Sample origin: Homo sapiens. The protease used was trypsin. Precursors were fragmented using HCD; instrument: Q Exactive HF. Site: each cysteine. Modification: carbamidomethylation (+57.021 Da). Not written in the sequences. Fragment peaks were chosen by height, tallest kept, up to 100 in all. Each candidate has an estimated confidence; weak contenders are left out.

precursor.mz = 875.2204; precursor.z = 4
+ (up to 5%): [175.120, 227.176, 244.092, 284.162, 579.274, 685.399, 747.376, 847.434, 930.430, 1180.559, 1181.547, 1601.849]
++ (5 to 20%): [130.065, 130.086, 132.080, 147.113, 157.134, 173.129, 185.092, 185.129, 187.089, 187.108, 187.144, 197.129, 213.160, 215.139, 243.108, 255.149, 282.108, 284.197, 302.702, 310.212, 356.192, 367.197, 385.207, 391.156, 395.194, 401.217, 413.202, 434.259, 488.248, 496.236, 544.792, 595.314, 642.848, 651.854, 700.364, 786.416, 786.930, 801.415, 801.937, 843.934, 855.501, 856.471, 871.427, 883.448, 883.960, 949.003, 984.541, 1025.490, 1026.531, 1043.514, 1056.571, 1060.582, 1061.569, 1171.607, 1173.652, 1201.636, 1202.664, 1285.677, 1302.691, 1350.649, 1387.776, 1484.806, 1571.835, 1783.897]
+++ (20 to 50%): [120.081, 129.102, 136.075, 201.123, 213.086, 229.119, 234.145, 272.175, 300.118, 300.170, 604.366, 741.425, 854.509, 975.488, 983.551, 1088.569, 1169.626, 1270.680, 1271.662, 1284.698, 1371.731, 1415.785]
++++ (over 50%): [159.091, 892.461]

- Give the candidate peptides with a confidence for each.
  VETVDRFQILTLWLPDSLTTWEIHGLSLSK
Confidence: secure, 99%
Competing matches: none found

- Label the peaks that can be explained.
    147.113 y1+
  234.145 y2+
  434.259 y4+
  604.366 y6+
  741.425 y7+
  854.509 y8+
  983.551 y9+
  1169.626 y10+
  1270.680 y11+
  1371.731 y12+
  1484.806 y13+
  1571.835 y14+
  786.416 y14++
  843.934 y15++
  1783.897 y16+
  892.461 y16++
  595.314 y16+++
  949.003 y17++
  229.119 b2+
  700.364 b6+
  847.434 b7+
  975.488 b8+
  488.248 b8++
  1088.569 b9+
  544.792 b9++
  1201.636 b10+
  1302.691 b11+
  651.854 b11++
  1415.785 b12+
  1601.849 b13+
  129.102 y1-H2O+
  130.086 y1-NH3+
  883.448 y16-H2O++
  883.960 y16-NH3++
  1284.698 b11-H2O+
  1285.677 b11-NH3+
  642.848 b11-H2O++
  201.123 a2+
  1060.582 a9+
  1173.652 a10+
  185.092 int. PD-CO
  187.144 int. LT-CO
  197.129 int. LT-H2O
  213.086 int. PD
  215.139 int. LT
  227.176 int. IL
  272.175 int. LW-CO
  282.108 int. PDS-H2O
  300.118 int. PDS
  300.170 int. LW
  401.217 int. TLW
  413.202 int. LPDS
  120.081 immonium F
  159.091 immonium W